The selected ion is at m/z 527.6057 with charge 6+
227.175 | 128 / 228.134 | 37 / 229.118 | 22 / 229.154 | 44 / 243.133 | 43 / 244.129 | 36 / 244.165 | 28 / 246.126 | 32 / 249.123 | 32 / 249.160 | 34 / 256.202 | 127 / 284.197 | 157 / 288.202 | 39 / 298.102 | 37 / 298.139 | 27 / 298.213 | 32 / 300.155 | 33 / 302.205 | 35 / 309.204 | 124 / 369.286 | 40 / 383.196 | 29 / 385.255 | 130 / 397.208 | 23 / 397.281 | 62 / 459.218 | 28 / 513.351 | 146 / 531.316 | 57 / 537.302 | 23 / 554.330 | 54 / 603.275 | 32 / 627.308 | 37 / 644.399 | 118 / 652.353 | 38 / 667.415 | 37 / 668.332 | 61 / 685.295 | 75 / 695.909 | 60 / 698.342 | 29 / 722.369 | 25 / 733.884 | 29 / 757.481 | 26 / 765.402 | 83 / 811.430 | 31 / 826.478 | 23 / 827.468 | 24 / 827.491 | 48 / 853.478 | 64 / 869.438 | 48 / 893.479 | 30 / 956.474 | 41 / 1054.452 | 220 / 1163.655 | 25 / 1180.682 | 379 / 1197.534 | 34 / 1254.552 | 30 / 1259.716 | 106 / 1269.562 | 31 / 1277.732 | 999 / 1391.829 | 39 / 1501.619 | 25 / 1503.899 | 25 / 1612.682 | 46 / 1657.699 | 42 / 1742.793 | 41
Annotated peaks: y11 at 1277.732, y10 at 1180.682, y4 at 513.351, y3 at 385.255, internal LL at 227.175, y11-H2O at 1259.716, internal PTRPTD at 668.332, y12++ at 695.909, b16 at 1657.699, y2 at 288.202, b2 at 244.129, internal ALD at 300.155, b7 at 603.275, b13 at 1269.562, b5 at 459.218, y13 at 1503.899, y10-NH3 at 1163.655, y7 at 826.478, internal LD at 229.118
Candidate peptides:
#1 KDGSASGTTLLEALDC[Carbamidomethyl]ILPPTRPTDKPLR and a calcium ion in place of two protons (+37.947 Da), position not fixed by the fragments: 0.40
Precursor neutral mass: 3159.591 Da

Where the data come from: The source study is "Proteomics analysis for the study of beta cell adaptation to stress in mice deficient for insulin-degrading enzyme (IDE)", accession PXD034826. The sample comes from Mus musculus. The sample: strain: NOD; material: pancreatic islets. Proteins were proteolysed with trypsin. The peptides were measured on timsTOF. Multiply charged fragments may be listed at their singly charged m/z, since the data were charge-deconvoluted.